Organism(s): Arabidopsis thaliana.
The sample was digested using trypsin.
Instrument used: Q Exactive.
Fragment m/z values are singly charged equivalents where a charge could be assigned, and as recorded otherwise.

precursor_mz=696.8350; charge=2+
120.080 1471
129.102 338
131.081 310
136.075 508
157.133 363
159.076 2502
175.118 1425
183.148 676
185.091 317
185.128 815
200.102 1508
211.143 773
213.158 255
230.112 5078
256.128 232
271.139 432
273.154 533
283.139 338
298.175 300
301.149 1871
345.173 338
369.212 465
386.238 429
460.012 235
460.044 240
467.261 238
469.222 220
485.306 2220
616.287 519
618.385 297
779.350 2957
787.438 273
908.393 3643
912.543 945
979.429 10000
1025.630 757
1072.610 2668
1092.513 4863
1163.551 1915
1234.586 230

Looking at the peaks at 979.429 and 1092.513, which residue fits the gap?
The difference is 113.084, which corresponds to leucine or isoleucine (L/I), residue mass 113.084.

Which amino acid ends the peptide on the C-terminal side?
Residue: arginine (R).

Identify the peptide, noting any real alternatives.
TGAALAEYFMYR (99%)

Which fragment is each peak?
| m/z | ion |
|---|---|
| 120.080 | F immonium |
| 131.081 | a2 |
| 136.075 | Y immonium |
| 157.133 | internal AL-CO |
| 159.076 | b2 |
| 175.118 | y1 |
| 185.128 | internal AL |
| 200.102 | internal GAA |
| 230.112 | b3 |
| 273.154 | a4 |
| 283.139 | b4-H2O |
| 301.149 | b4 |
| 467.261 | b6-H2O |
| 469.222 | y3 |
| 616.287 | y4 |
| 779.350 | y5 |
| 908.393 | y6 |
| 979.429 | y7 |
| 1092.513 | y8 |
| 1163.551 | y9 |
| 1234.586 | y10 |

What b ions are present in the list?
b2, b3 and b4.

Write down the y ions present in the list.
y1, y3, y4, y5, y6, y7, y8, y9 and y10.

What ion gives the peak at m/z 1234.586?
m/z 1234.586 is y10: the last 10 residues (AALAEYFMYR), charge 1+.

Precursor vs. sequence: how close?
A theoretical m/z of 696.8345 puts the error at +0.8 ppm.